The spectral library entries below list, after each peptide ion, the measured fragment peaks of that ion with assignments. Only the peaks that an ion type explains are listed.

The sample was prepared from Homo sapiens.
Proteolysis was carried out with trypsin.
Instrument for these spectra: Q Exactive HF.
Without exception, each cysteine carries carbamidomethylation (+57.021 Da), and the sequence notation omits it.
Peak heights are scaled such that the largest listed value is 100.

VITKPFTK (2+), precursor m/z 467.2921
[129.10,100](y1-H2O) [130.09,15](y1-NH3) [147.11,30](y1) [185.16,98](a2) [213.16,8](b2)
[230.15,10](y2-H2O) [248.16,13](y2) [474.28,11](y4-H2O) [492.28,86](y4) [620.37,9](y5)
[721.42,56](y6) [834.51,11](y7)
Certainty: almost certain, 99%